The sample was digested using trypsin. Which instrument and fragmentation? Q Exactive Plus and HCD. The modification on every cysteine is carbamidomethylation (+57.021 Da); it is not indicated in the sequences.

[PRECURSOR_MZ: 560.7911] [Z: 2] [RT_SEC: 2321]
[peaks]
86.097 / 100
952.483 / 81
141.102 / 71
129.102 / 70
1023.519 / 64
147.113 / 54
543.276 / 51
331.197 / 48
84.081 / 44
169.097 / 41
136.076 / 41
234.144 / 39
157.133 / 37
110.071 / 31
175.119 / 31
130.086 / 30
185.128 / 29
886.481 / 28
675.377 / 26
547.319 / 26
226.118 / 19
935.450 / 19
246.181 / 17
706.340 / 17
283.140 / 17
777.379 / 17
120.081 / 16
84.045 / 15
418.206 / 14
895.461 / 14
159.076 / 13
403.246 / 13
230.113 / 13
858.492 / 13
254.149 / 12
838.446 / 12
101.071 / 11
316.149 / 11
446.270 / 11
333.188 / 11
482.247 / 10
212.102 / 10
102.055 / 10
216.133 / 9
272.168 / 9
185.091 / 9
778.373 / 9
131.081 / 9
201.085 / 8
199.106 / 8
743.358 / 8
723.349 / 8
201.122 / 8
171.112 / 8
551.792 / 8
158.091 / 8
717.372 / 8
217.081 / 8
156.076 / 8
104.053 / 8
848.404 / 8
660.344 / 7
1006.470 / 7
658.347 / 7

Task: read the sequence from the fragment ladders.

Taking the precursor at m/z 560.7911 with its charge of 2+, we get a neutral mass of 1119.568 Da.

y series, read from the C-terminus, beginning at water plus a proton (19.018):
y1 175.119: +156.101 = R
y3 333.188: +158.069 = a gap that may be A + S, or G + T (this step gives no order)
y4 446.270: +113.082 = L/I
y5 547.319: +101.049 = T
y6 675.377: +128.058 = Q
y7 838.446: +163.069 = Y
y8 895.461: +57.015 = G
y9 952.483: +57.022 = G
y10 1023.519: +71.036 = A
Step from the last y ion to MH+: 97.06 = P

From the N-terminus, the b series, with one proton (1.007) as its origin:
b2 169.097: +168.090 = a gap that may be A + P (this step gives no order)
b3 226.118: +57.021 = G
b4 283.140: +57.022 = G

Partial sequence: PAGGYQTL<gap 158.069>R. L is written for L/I.

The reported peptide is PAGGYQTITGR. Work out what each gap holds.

TG weighs 158.069, for the gap of 158.069.
Whole peptide: calculated 1119.567 Da, measured 1119.568.

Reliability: 99%
Fragment annotation: imm(Q-NH3) (84.045); imm(L/I) (86.097); imm(Q) (101.071); internal TG-CO (131.081); imm(Y) (136.076); a2 (141.102); y1-NH3 (158.091); internal TG (159.076); b2 (169.097); y1 (175.119); internal QT-H2O (212.102); b3 (226.118); internal QT (230.113); b4 (283.140); y3 (333.188); y4 (446.270); y5 (547.319); y6-NH3 (658.347); y6 (675.377); y7 (838.446); y8 (895.461); y9-NH3 (935.450); y9 (952.483); y10 (1023.519)